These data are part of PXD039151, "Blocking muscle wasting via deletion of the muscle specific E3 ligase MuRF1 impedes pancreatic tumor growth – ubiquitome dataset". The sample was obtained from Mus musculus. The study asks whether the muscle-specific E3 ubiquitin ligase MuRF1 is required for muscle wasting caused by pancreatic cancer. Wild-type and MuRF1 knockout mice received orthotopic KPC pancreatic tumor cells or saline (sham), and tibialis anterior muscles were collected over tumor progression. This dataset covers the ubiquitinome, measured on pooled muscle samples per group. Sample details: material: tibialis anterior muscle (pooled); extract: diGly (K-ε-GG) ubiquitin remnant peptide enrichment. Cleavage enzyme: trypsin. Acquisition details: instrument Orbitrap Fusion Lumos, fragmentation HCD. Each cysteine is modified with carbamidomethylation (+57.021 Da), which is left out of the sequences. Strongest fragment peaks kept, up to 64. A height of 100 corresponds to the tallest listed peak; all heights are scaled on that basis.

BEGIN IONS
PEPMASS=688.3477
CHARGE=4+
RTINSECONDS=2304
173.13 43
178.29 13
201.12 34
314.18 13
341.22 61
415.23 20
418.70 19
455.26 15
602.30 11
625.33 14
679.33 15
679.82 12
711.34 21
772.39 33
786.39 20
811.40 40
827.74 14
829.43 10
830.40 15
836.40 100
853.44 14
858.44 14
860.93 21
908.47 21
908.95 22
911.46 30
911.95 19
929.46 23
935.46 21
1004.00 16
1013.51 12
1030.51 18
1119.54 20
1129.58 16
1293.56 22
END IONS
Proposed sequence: VTAK(+114.04)TEGGATVTVKDDQVFSM(+15.99)NPPK
Assignment confidence: 99%
Modifications: a diglycine remnant of ubiquitin on K4 and oxidation on M21; Theoretical neutral mass: 2749.3593 Da; Mass error: +0.9 ppm; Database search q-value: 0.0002; Source protein: Myosin-4 (Myh4, Q5SX39); Protein positions: 60-84; Organism: Mus musculus; Order taken from the database: V1-T2, A3-E6, T12-V13, D15-Q17, F19-S20, P23-K25
Labelled peaks: 173.13 [a2] | 201.12 [b2] | 314.18 [int AK(+114.04)] | 341.22 [y3] | 415.23 [int TAK(+114.04)] | 418.70 [y7^2] | 455.26 [y4] | 602.30 [y5] | 625.33 [y6-CH4SO] | 711.34 [y12^2] | 772.39 [y7-CH4SO] | 811.40 [y14^2] | 836.40 [y7] | 858.44 [b8] | 860.93 [y15^2] | 908.47 [b17^2] | 911.46 [y16^2] | 929.46 [b9] | 935.46 [y8] | 1004.00 [y19^2] | 1013.51 [b10-NH3] | 1030.51 [b10] | 1129.58 [b11] | 1293.56 [y11]